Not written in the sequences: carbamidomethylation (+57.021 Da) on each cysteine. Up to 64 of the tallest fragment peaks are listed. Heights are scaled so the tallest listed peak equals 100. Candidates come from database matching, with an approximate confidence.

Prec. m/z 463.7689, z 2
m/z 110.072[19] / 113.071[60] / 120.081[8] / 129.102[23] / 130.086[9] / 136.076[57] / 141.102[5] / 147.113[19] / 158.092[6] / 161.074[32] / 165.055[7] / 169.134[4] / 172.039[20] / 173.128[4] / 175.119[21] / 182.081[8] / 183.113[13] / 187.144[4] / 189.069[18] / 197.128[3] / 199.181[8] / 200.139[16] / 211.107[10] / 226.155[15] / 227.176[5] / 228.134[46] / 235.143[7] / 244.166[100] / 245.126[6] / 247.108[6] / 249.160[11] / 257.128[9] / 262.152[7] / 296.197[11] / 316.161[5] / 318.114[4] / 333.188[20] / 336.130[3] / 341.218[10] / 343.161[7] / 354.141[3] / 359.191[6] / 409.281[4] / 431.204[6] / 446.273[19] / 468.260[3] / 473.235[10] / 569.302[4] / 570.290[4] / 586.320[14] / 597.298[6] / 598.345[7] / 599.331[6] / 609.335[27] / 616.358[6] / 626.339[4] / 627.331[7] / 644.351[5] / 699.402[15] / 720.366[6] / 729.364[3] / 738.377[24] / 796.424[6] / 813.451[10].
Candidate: INIINDPK (confidence 99%)
Formula: C41H71N11O13 | Calculated monoisotopic mass: 925.5233 Da | Intensity explained: 37% | Cleavages seen: 7 of 7 | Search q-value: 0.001 | Neutral mass: 925.523 Da
Ions assigned: y1 (147.113) | y2 (244.166) | y3 (359.191) | y4 (473.235) | y5 (586.320) | y6 (699.402) | y7 (813.451) | b2 (228.134) | b3 (341.218) | y1-H2O (129.102) | y1-NH3 (130.086) | y2-H2O (226.155) | y7-NH3 (796.424) | b2-NH3 (211.107) | a2 (200.139) | int(IND) (343.161)

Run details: The study's record names Spodoptera frugiperda and Trichoplusia ni. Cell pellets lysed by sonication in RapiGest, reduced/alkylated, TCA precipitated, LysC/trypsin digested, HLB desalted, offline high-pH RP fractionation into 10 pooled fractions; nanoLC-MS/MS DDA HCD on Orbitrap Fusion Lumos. Experimental condition: strain: Sf21; material: cells; extract: tryptic peptides, high pH reversed-phase prefractionated; method: MaxQuant Andromeda peak list, HCD FTMS. The protein sample was treated with trypsin for digestion. The peak lists were processed by MaxQuant, which moves fragments of known charge to their 1+ m/z.